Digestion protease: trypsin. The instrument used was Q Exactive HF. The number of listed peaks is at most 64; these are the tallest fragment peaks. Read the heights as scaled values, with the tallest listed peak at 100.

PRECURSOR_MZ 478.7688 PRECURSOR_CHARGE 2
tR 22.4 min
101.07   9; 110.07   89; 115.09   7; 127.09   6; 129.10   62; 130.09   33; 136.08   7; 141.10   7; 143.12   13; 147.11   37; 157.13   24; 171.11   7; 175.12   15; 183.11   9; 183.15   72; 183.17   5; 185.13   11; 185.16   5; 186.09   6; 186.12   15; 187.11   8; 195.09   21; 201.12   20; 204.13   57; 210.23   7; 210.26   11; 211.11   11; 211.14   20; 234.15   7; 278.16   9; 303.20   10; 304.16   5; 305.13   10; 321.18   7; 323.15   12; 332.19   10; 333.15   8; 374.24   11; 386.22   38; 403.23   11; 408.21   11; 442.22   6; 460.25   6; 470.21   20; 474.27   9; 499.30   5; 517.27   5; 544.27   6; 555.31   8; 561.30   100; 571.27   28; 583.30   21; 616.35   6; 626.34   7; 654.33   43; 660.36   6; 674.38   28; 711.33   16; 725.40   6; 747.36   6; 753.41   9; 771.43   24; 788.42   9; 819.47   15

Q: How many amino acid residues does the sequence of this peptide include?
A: 9 residues in total.

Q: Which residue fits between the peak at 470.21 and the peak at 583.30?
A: The gap comes to 113.09. The residue that fits is leucine or isoleucine (L/I), residue mass 113.08.

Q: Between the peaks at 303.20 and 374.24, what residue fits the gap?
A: Spacing 71.04 -> alanine (A), residue mass 71.04.

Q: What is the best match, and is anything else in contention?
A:
  HGQFIAVGK [secure]

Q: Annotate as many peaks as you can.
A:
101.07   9 imm(Q); 110.07   89 imm(H); 115.09   7 ?; 127.09   6 ?; 129.10   62 y1-H2O; 130.09   33 y1-NH3; 136.08   7 ?; 141.10   7 ?; 143.12   13 ?; 147.11   37 y1; 157.13   24 ?; 171.11   7 ?; 175.12   15 ?; 183.11   9 ?; 183.15   72 ?; 183.17   5 ?; 185.13   11 ?; 185.16   5 ?; 186.09   6 ?; 186.12   15 y2-H2O; 187.11   8 y2-NH3; 195.09   21 b2; 201.12   20 ?; 204.13   57 y2; 210.23   7 ?; 210.26   11 ?; 211.11   11 ?; 211.14   20 ?; 234.15   7 ?; 278.16   9 ?; 303.20   10 y3; 304.16   5 ?; 305.13   10 b3-H2O; 321.18   7 ?; 323.15   12 b3; 332.19   10 ?; 333.15   8 int GQF; 374.24   11 y4; 386.22   38 ?; 403.23   11 ?; 408.21   11 ?; 442.22   6 a4; 460.25   6 int QFIA; 470.21   20 b4; 474.27   9 ?; 499.30   5 ?; 517.27   5 ?; 544.27   6 ?; 555.31   8 a5; 561.30   100 ?; 571.27   28 ?; 583.30   21 b5; 616.35   6 ?; 626.34   7 a6; 654.33   43 b6; 660.36   6 ?; 674.38   28 ?; 711.33   16 ?; 725.40   6 a7; 747.36   6 ?; 753.41   9 b7; 771.43   24 ?; 788.42   9 ?; 819.47   15 y8
Looks chimeric with: LAPISAAGQK, 2+, precursor 478.28. Ions: b2 185.13; y3 332.19; y4 403.23; y5 474.27; y6 561.30; y7 674.38; y8 771.43